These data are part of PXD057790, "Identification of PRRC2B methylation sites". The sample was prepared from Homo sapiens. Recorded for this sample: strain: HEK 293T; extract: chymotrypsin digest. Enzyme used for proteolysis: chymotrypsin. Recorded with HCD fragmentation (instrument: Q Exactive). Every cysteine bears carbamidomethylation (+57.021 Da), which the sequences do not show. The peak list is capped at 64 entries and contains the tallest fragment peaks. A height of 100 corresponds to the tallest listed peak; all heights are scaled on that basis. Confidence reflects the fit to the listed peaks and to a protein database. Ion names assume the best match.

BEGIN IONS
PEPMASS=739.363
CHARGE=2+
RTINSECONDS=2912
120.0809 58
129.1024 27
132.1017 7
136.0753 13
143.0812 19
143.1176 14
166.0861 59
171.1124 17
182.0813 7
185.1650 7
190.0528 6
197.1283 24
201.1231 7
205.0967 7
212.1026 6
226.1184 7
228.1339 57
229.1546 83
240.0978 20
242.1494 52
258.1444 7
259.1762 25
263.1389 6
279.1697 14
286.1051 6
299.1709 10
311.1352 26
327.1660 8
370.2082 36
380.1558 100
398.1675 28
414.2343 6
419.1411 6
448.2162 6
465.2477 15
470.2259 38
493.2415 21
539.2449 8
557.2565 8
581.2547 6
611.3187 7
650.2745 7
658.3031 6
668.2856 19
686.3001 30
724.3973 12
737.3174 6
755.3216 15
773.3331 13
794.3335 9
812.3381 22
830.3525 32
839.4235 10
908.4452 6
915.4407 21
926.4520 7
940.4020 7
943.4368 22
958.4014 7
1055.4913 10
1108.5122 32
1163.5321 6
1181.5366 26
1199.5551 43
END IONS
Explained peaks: y_1 +F at 166.09, y_2 +I at 279.17, y_11 at 1108.51, b_2 +AA at 143.08, b_3 +V at 242.15, b_4 +Q at 370.21, b_7 +PGS at 611.32, b_8 +L at 724.40, b_9 +D at 839.42, b_10 +S at 926.45, b_11 +E at 1055.49, b_13 +SG at 1199.56, b_10-H2O at 908.45, b_13-H2O at 1181.54, internal-GSL at 258.14, internal-AVQ at 299.17, internal-DSES at 419.14, internal-PGSLD at 470.23, internal-PGSLDS at 557.26, immonium F at 120.08
Suggested sequence: AAVQPGSLDSESGIF
Est. probability: 0.99
Modified residues: none
Formula: C64H100N16O24
Cleavages seen: 10 of 14
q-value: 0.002
Organism: Homo sapiens